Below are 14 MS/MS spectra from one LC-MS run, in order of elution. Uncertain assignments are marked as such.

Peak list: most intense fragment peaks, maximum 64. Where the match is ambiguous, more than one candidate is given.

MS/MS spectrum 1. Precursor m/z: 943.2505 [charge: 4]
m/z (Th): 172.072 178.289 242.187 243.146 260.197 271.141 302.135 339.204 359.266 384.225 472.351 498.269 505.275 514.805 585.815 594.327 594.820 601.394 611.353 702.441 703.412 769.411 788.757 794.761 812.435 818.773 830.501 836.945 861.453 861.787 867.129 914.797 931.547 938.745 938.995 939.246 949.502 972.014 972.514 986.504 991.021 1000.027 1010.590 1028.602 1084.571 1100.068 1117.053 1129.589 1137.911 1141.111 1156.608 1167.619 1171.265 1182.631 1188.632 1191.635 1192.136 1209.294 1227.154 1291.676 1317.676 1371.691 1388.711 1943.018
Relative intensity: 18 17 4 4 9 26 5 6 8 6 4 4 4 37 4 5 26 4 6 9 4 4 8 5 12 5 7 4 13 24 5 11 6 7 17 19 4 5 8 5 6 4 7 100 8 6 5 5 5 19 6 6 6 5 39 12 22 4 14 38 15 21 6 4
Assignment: not identified

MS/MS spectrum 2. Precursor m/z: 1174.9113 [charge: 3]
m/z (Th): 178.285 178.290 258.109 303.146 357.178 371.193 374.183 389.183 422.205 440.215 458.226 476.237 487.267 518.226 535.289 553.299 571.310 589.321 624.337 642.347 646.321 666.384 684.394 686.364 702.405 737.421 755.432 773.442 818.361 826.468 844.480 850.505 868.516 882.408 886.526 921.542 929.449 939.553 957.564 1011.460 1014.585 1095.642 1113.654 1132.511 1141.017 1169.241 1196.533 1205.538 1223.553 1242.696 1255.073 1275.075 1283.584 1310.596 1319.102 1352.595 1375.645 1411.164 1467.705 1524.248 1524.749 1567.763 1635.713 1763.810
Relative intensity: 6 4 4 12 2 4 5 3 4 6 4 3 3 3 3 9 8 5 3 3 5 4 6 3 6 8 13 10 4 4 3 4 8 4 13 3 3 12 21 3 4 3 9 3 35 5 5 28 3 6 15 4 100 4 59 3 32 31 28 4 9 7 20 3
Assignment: TSSLSILAIAGVEPYQEKPGEEYMNEAQLAHF, secure
Ion assignments: 1283.584 = y22++, 1319.102 = y23++, 1141.017 = y19++, 1375.645 = y24++, 1411.164 = y25++, 1205.538 = y20++, 1467.705 = y26++, 957.564 = b10+, 1635.713 = y14+, 1255.073 = y21++, 886.526 = b9+, 755.432 = b8-H2O+, 303.146 = y2+, 939.553 = b10-H2O+, 773.442 = b8+, 1524.749 = y27++ isotope, 1113.654 = b12+, 868.516 = b9-H2O+, 571.310 = b6-H2O+, 1567.763 = y28++, 1242.696 = b13+, 702.405 = b7+, 684.394 = b7-H2O+, 646.321 = internal-PYQEK, 1169.241 = prec-NH3+++, 374.183 = y3+, 1196.533 = y20-H2O++, 589.321 = b6+, 458.226 = b5-H2O+, 882.408 = y15++, 1014.585 = b11+, 1275.075 = y22-NH3++, 1524.248 = y27++, 258.109 = b3-H2O+, 371.193 = b4-H2O+, 818.361 = y14++, 1310.596 = y23-NH3++, 686.364 = y6+, 1095.642 = b12-H2O+, 518.226 = internal-EPYQ, 1763.810 = y15+, 1352.595 = y11+, 389.183 = internal-PYQ, 476.237 = b5+, 929.449 = y8+, 487.267 = y4+, 1223.553 = y10+, 1132.511 = y19-NH3++, 357.178 = internal-AGVE

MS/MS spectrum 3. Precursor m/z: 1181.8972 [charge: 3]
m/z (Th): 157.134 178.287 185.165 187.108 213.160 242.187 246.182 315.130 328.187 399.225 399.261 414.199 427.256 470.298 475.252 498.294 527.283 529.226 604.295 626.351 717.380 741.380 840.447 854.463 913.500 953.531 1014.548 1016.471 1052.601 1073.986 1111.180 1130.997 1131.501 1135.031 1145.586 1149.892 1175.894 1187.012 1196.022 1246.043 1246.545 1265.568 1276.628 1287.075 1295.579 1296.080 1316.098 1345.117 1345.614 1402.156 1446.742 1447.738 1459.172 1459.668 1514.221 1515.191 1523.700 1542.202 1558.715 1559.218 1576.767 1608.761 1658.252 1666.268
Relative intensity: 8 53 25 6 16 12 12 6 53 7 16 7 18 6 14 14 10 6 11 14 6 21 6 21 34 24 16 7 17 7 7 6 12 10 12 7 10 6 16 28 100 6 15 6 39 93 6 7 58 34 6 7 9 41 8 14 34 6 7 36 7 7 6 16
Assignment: unassigned

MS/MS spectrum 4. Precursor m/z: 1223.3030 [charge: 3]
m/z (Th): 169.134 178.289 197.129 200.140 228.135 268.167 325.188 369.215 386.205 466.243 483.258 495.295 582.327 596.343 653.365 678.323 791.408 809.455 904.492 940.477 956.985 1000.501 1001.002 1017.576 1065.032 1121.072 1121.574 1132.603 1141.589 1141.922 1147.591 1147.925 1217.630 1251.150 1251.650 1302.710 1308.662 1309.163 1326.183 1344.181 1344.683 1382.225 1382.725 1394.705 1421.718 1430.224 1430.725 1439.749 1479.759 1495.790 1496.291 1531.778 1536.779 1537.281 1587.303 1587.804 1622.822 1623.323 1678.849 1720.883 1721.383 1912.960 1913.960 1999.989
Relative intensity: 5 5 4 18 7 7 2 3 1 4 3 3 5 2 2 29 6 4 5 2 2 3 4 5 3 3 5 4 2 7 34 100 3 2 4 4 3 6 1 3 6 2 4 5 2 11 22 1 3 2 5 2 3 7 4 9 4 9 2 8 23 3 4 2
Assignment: NIPVATNVATADFIIQSPHFNDAVDILIPDYQR, secure
Ion assignments: 1147.925 = y31+++ isotope, 1147.591 = y31+++, 678.323 = y5+, 1721.383 = y31++ isotope, 1430.725 = b27-NH3++, 200.140 = a2+, 1430.224 = y25++, 1587.804 = y28++ isotope, 1623.323 = y29++ isotope, 1720.883 = y31++, 228.135 = b2+, 268.167 = internal-PVA, 1537.281 = y27++ isotope, 1344.683 = y23++ isotope, 1309.163 = y22++ isotope, 791.408 = y6+, 1496.291 = b28++ isotope, 1394.705 = y24++, 582.327 = internal-PVATNV, 1017.576 = y8+, 1121.574 = y19++ isotope, 169.134 = internal-PV-CO, 904.492 = y7+, 197.129 = internal-PV, 809.455 = b8+, 1001.002 = y17++ isotope, 1587.303 = y28++, 1251.650 = y21++ isotope, 1913.960 = y16+ isotope, 466.243 = y3+, 1302.710 = y11+, 1132.603 = y9+, 1622.822 = y29++, 1308.662 = y22++, 369.215 = internal-PVAT, 1000.501 = y17++, 1912.960 = y16+, 1121.072 = y19++, 1479.759 = y26++, 1536.779 = y27++, 483.258 = internal-PVATN, 1344.181 = y23++, 1217.630 = prec-NH3+++, 495.295 = b5+, 956.985 = y16++, 1495.790 = b28++, 1251.150 = y21++, 1999.989 = y17+, 1531.778 = y13+, 325.188 = b3+, 1678.849 = y14+, 1421.718 = y25-NH3++, 596.343 = b6+, 386.205 = internal-VATN

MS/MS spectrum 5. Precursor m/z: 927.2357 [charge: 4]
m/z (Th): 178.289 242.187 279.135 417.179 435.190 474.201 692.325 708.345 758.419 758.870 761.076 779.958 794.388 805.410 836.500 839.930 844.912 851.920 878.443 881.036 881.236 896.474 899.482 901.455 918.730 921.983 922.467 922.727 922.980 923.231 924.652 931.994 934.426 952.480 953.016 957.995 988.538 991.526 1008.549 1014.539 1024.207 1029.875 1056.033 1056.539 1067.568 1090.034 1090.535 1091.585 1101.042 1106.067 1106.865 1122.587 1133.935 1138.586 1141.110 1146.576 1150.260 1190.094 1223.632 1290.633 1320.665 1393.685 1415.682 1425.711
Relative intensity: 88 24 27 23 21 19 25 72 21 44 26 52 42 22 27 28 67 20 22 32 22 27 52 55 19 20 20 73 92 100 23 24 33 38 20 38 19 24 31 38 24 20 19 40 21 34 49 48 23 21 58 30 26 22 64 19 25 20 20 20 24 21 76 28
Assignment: E[+14.0157]YQAIEQLAEHVPGVLLLTATPE[+14.0157]QLGMESHFAR, outside chance
Ion assignments: 923.231 = prec-NH3++++ isotope, 922.980 = prec-NH3++++, 1415.682 = y12+, 922.727 = prec-H2O++++, 708.345 = y12++, 844.912 = y15++, 1141.110 = y21++, 901.455 = y16++, 758.870 = y13++, 794.388 = y14++, 957.995 = y17++, 1014.539 = y18++, 934.426 = y8+, 839.930 = b15++, 1425.711 = b12+, 279.135 = a2+, 896.474 = b16++, 761.076 = y21+++, 1133.935 = y31+++, 417.179 = b3-H2O+, 1067.568 = y29+++, 435.190 = b3+, 953.016 = b17++, 1029.875 = y28+++

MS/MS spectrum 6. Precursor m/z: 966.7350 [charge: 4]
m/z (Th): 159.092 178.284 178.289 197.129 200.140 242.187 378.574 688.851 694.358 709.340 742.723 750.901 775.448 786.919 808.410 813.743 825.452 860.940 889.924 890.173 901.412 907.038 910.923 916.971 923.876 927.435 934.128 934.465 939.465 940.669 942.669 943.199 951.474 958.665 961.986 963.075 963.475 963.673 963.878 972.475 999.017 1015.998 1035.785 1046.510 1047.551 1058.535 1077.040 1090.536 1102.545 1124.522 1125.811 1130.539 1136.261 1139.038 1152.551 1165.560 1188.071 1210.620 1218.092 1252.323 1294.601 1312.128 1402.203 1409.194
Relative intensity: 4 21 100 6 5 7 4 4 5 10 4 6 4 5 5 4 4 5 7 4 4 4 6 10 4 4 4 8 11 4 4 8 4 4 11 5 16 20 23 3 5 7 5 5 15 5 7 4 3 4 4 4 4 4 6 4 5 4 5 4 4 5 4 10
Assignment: AVHPLTGEEIPVWAANFVLMEYGTGAVMAVPGHDQR at M+1, uncertain / AVHPLTGEEIPVWAAN[+0.9840]FVLMEYGTGAVMAVPGHDQR, outside chance
The extra dalton could be deamidation or an isotope peak.
Ion assignments under the best match: 1047.551 = b10+, 961.986 = prec-H2O++++, 939.465 = y26+++, 709.340 = y6+, 916.971 = b17++, 934.465 = b9+, 1015.998 = y19++, 750.901 = b14++, 808.410 = y7+, 159.092 = imm W, 901.412 = y17-NH3++

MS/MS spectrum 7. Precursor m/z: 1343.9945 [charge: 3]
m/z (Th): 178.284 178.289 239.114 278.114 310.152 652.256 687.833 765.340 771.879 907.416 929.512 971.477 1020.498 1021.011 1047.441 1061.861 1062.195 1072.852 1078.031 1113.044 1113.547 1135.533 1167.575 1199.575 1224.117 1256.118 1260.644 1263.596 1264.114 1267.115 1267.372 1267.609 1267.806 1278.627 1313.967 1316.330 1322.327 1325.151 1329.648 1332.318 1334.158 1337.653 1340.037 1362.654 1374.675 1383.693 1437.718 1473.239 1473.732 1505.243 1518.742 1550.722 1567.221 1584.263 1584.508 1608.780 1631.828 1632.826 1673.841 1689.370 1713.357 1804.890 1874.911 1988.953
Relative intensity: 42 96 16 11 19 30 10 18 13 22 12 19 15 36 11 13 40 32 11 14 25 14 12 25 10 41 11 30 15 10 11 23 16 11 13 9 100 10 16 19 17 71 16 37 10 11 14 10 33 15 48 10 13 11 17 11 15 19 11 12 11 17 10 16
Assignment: ELEAAM[+15.9949]RDDTILVSIMHVNNEIGVVQDIAAIGEMC[+57.0215]R at M+1, probable
Ion assignments: 1322.327 = prec-CH4SO+++, 1337.653 = prec-H2O+++, 1518.742 = y14+, 1256.118 = b22++, 1362.654 = y12+, 1021.011 = b18++, 1473.732 = b13+, 652.256 = y5+, 1263.596 = y11+, 1199.575 = b21++, 1113.547 = y20++ isotope, 907.416 = y8+, 971.477 = b17++, 1632.826 = b30++, 765.340 = y6+, 1334.158 = b24++, 1804.890 = b16+, 1988.953 = y18+, 1505.243 = b27++, 1020.498 = y9+, 1631.828 = y15+, 1135.533 = y10+, 1113.044 = y20++, 771.879 = b14-H2O++, 1689.370 = b31++, 1673.841 = b15+, 1047.441 = b9+, 1383.693 = b25++, 1278.627 = y23++, 1078.031 = b19++, 1874.911 = y17+, 1374.675 = b12+, 1325.151 = b24-H2O++, 687.833 = b12++

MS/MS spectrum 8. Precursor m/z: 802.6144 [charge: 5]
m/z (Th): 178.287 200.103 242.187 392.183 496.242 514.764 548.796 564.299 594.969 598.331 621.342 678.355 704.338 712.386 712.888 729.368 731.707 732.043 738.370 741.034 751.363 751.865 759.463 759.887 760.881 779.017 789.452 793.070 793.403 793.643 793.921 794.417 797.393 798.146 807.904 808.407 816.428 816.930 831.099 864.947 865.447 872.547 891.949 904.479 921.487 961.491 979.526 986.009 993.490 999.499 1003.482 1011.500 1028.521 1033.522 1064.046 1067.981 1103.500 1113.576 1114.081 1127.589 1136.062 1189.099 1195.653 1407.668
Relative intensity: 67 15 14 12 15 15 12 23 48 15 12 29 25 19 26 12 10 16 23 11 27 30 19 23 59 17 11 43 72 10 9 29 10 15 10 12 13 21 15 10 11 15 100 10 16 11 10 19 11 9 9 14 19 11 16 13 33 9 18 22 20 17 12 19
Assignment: NKGVQAMLDAVIDYLPSPVDVPAIN[+0.9840]GILDDGKDTPAER at M+1, probable
Ion assignments: 891.949 = y17++, 793.403 = y23+++ isotope, 594.969 = y17+++, 793.070 = y23+++, 1103.500 = y10+, 751.865 = y14++ isotope, 678.355 = b13++, 751.363 = y14++, 564.299 = b11++, 759.887 = b14++, 1127.589 = b11+, 1028.521 = b10+, 1114.081 = b21++ isotope, 1189.099 = y23++, 1064.046 = b20++, 732.043 = y21+++ isotope, 496.242 = internal-PSPVD, 514.764 = b10++, 598.331 = b6+, 1011.500 = b10-NH3+, 816.428 = y7+, 808.407 = y15++ isotope, 392.183 = internal-IDY, 729.368 = b7+, 865.447 = b16++ isotope, 807.904 = y15++, 864.947 = b16++, 731.707 = y21+++, 1113.576 = b21++

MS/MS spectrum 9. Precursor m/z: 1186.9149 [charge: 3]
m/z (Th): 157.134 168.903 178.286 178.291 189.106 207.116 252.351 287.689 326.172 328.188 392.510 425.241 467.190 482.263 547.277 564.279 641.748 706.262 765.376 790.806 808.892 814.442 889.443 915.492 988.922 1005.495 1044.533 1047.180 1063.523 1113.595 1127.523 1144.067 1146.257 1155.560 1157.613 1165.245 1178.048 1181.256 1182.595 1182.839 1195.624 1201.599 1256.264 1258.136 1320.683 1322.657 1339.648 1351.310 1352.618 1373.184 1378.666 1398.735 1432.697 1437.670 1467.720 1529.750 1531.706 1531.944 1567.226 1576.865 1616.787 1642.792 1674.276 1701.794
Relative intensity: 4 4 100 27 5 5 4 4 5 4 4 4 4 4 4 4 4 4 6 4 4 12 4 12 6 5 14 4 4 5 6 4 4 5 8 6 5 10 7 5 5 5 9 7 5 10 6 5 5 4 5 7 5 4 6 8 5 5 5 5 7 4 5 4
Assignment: DMIQNHLLQILC[+57.0215]M[+15.9949]IAMSPPSDLSADSIRDEK at M+1, outside chance / DM[+15.9949]IQNHLLQILC[+57.0215]MIAMSPPSDLSADSIRDEK at M+1, outside chance / DMIQNHLLQILC[+57.0215]MIAM[+15.9949]SPPSDLSADSIRDEK at M+1, outside chance
The doubt is over which residue is modified.
Ion assignments under the best match: 1529.750 = y14+, 1616.787 = y15+, 765.376 = y14++, 1165.245 = prec-CH4SO+++, 1339.648 = b24-H2O++, 1155.560 = b20++, 1432.697 = y13+, 1063.523 = b18++, 547.277 = y4+, 808.892 = y15++

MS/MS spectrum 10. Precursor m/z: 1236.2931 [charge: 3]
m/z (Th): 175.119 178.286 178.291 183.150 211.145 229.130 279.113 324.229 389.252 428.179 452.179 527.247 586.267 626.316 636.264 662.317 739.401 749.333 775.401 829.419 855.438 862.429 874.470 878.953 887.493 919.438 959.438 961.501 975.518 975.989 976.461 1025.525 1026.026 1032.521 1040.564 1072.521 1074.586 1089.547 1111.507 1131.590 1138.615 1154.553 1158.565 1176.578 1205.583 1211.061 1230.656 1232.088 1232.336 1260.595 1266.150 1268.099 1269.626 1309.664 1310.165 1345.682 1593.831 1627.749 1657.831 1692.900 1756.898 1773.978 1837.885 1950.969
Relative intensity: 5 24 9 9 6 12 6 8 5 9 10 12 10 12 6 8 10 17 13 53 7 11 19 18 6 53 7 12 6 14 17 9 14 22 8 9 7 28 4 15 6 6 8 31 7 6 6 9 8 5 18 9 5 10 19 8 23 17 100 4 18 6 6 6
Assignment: ALMMSTNNILSPAN[-17.0265]GEPIIVPSQDVVLGLYYM[+15.9949]TR, outside chance
Ion assignments: 1657.831 = y14+, 829.419 = y14++, 919.438 = y7+, 1176.578 = b11+, 1089.547 = b10+, 1593.831 = y14-CH4SO+, 1032.521 = y8+, 1310.165 = y24++ isotope, 1756.898 = y15+, 1266.150 = y23++, 878.953 = y15++, 749.333 = b7+, 1627.749 = b16+, 976.461 = b9+, 1131.590 = y9+, 527.247 = internal-PSQDV, 626.316 = internal-PSQDVV, 586.267 = y4+, 452.179 = internal-PAN[-17.0265]GE, 1309.664 = y24++, 428.179 = internal-PSQD, 183.150 = internal-PI-CO, 1072.521 = b10-NH3+, 1345.682 = y11+, 1158.565 = b11-H2O+, 324.229 = internal-PII, 1040.564 = y18++, 959.438 = b9-NH3+, 855.438 = y7-CH4SO+, 1230.656 = y10+, 1950.969 = b19+, 1837.885 = b18+, 211.145 = internal-PI, 175.119 = y1+, 1692.900 = y15-CH4SO+

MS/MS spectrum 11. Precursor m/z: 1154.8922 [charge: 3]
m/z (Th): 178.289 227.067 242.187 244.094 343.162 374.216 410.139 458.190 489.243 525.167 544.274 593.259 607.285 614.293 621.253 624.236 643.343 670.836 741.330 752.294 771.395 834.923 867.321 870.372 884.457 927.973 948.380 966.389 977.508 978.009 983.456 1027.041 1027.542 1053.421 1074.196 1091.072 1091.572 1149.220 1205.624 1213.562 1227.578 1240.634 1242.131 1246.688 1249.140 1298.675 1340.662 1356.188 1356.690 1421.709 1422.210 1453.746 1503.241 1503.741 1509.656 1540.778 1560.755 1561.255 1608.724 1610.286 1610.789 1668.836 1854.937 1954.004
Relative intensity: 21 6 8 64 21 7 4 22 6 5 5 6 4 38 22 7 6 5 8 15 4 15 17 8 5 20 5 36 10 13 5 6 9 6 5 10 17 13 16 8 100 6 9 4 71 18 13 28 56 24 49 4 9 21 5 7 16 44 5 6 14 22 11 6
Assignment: DQVDYMDVSTQQVVSVGASLIPFLEHDDANR[+14.0157], uncertain / DQVDYMDVSTQQVVSVGASLIPFLEHDD[+14.0157]ANR, outside chance
The doubt is over which residue is modified.
Ion assignments under the best match: 1227.578 = y10+, 1249.140 = y23++, 244.094 = b2+, 1356.690 = y25++ isotope, 1422.210 = y26++ isotope, 1561.255 = y28++ isotope, 614.293 = y10++, 966.389 = b8+, 1356.188 = y25++, 1421.709 = y26++, 621.253 = b5+, 1668.836 = y15+, 458.190 = b4+, 1503.741 = y27++ isotope, 343.162 = b3+, 927.973 = y17++, 1298.675 = y24++, 867.321 = b7+, 1091.572 = y20++ isotope, 1560.755 = y28++, 1205.624 = y22++, 834.923 = y15++, 752.294 = b6+, 1610.789 = y29++ isotope, 1340.662 = y11+, 1149.220 = prec-NH3+++, 978.009 = y18++ isotope, 1854.937 = y17+, 977.508 = y18++, 1091.072 = y20++, 1027.542 = y19++ isotope, 1503.241 = y27++, 741.330 = y6+, 870.372 = y7+, 1540.778 = y13+, 374.216 = y3+, 489.243 = y4+, 1027.041 = y19++, 227.067 = b2-NH3+, 1053.421 = b9+, 1240.634 = y23-NH3++, 1610.286 = y29++, 593.259 = a5+, 1954.004 = y18+, 1509.656 = b13+, 948.380 = b8-H2O+, 670.836 = y11++, 983.456 = y8+, 884.457 = y16++, 525.167 = internal-DYMD, 1608.724 = b14+, 1453.746 = y12+, 410.139 = internal-DYM

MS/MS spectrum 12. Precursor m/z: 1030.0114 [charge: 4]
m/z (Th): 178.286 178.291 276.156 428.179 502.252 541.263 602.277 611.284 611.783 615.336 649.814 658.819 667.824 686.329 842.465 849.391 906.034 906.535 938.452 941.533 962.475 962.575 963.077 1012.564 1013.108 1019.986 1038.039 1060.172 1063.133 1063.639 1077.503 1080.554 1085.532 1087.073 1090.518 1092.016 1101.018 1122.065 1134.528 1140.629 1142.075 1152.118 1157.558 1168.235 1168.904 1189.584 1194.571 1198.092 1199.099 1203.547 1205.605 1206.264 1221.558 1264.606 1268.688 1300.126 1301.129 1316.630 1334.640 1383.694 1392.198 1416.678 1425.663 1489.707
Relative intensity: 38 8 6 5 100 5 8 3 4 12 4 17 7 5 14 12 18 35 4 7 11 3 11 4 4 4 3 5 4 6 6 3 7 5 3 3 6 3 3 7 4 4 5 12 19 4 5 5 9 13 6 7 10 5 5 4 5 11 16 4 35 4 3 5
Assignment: AHW[+3.9949]STVYLDGSLPDSQIYYLVDASYQQAVNLLPEEK, favoured
Ion assignments: 502.252 = y4+, 1392.198 = y24++, 658.819 = b12-H2O++, 1334.640 = b12+, 842.465 = y7+, 1203.547 = b11-H2O+, 849.391 = b7+, 615.336 = y5+, 962.475 = b8+, 1316.630 = b12-H2O+, 1221.558 = b11+, 602.277 = b11-H2O++, 941.533 = y8+, 1140.629 = y10+, 667.824 = b12++, 1101.018 = b19++, 1077.503 = b9+, 276.156 = y2+, 1198.092 = b21-H2O++, 686.329 = b6+, 541.263 = internal-PDSQI, 428.179 = internal-PDSQ, 1157.558 = b20++, 1264.606 = b22++, 1268.688 = y11+, 611.783 = b11++ isotope, 1383.694 = y24-NH3++, 1012.564 = y9+, 1300.126 = b23++, 1092.016 = b19-H2O++, 1122.065 = y19++, 1134.528 = b10+, 611.284 = b11++

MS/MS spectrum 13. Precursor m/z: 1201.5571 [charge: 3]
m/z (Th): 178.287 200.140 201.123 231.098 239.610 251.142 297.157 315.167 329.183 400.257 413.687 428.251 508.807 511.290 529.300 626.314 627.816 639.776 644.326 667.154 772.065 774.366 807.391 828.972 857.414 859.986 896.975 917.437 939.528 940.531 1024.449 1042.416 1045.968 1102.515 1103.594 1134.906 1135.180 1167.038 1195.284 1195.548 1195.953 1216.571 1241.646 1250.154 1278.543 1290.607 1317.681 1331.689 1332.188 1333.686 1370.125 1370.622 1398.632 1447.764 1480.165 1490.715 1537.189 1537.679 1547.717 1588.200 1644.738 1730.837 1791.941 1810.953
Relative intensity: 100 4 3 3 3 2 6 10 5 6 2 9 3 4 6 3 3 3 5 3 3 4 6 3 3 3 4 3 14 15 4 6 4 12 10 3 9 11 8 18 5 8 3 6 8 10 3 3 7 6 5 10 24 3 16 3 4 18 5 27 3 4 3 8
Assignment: VTNLTDYGC[+57.0215]FVEIEEGVEGLVHVSEM[+15.9949]DW[+15.9949]TNK, favoured
Ion assignments: 1588.200 = y27++, 1398.632 = y24++, 1195.548 = prec-H2O+++, 1537.679 = y26++, 1480.165 = y25++, 1102.515 = y19++, 1167.038 = y20++, 1370.622 = y23++ isotope, 315.167 = b3+, 428.251 = b4+, 1216.571 = y21++, 1278.543 = y10+, 807.391 = b7+, 297.157 = b3-H2O+, 400.257 = a4+, 1042.416 = y8+, 529.300 = b5+, 644.326 = b6+, 1370.125 = y23++, 329.183 = internal-TNL, 1547.717 = y13+, 511.290 = b5-H2O+, 774.366 = y13++, 1045.968 = y18++, 1024.449 = b9+, 1644.738 = y28++, 201.123 = b2+, 626.314 = b6-H2O+, 639.776 = y10++

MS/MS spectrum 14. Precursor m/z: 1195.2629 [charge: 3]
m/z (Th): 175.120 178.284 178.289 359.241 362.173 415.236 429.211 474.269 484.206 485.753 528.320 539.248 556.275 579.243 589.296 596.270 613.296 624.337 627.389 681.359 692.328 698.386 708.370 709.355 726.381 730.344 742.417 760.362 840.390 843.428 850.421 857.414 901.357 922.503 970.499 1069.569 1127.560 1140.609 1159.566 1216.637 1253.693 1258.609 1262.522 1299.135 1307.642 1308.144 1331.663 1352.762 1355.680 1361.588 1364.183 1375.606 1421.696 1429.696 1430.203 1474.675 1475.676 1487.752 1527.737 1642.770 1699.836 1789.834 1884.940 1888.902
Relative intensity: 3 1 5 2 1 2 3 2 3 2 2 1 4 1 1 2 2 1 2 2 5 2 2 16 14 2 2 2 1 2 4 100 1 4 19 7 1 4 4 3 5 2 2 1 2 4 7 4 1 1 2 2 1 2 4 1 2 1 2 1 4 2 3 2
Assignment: E[+14.0157]ANNLGIPVFAIVDTNSDPDGVDFVIPGNDDAIR, favoured
Ion assignments: 857.414 = y8+, 970.499 = y9+, 709.355 = b7-NH3+, 726.381 = b7+, 1331.663 = y12+, 1069.569 = b10+, 1253.693 = b12+, 922.503 = b9+, 1430.203 = y27++ isotope, 1140.609 = b11+, 850.421 = y16++, 1699.836 = y16+, 1352.762 = b13+, 556.275 = b5+, 175.120 = y1+, 429.211 = y8++, 1216.637 = y11+, 484.206 = internal-PDGVD, 1884.940 = b18+, 760.362 = y7+, 485.753 = y9++, 528.320 = internal-PVFAI, 474.269 = y4+, 698.386 = a7+, 613.296 = b6+, 1429.696 = y27++, 359.241 = y3+, 596.270 = b6-NH3+, 415.236 = internal-PVFA, 627.389 = internal-PVFAIV, 708.370 = b7-H2O+, 362.173 = internal-VDF, 539.248 = b5-NH3+, 1487.752 = y14+, 589.296 = y5+, 840.390 = y8-NH3+

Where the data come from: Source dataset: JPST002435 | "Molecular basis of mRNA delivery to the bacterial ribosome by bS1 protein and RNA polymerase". This one is from Escherichia coli. Sample conditions: fraction: peptide SEC fraction 5. Cleavage enzyme: trypsin. The measurements used Orbitrap Fusion Lumos as the mass spectrometer and HCD for fragmentation.